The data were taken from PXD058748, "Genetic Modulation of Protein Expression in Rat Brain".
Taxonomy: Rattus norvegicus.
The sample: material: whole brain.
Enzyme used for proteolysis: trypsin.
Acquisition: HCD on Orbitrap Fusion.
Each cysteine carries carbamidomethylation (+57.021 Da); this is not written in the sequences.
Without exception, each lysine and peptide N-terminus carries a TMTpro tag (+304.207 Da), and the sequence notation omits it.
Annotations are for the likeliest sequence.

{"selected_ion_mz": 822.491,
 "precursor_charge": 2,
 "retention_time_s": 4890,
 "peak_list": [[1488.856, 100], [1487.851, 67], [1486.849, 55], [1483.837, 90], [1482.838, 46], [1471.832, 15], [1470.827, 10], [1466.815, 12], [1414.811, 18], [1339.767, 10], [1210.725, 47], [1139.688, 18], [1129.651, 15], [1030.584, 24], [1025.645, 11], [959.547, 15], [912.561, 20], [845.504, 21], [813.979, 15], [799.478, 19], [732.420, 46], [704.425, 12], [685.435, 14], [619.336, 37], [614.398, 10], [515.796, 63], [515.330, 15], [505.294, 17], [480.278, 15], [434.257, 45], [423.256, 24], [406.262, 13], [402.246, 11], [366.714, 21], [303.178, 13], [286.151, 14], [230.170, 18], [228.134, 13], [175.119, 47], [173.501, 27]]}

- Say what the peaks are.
  175.12: y1+ +R, 303.18: y2+ +Q, 402.25: y3+ +V, 515.33: y4+ +I, 614.40: y5+ +V, 685.44: y6+ +A, 799.48: y7+ +N, 912.56: y8+ +L, 1025.65: y9+ +L, 1139.69: y10+ +N, 1210.73: y11+ +A, 434.26: b1+ +E, 505.29: b2+ +A, 619.34: b3+ +N, 732.42: b4+ +L, 845.50: b5+ +L, 959.55: b6+ +N, 1030.58: b7+ +A, 1129.65: b8+ +V, 286.15: y2-NH3+, 406.26: a1+, 704.43: a4+, 813.98: precursor-NH3++, 228.13: internal NL

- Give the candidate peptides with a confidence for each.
  EANLLNAVIVQR
Assignment confidence: secure
Could also be: n/a

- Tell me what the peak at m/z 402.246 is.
  m/z 402.246 is y3+: the last 3 residues (VQR), charge 1+.

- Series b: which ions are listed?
  b1, b2, b3, b4, b5, b6, b7 and b8.

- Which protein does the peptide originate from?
  NSFL1 cofactor p47 (Nsfl1c, O35987), residues 357 to 368.

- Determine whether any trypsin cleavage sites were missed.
  No.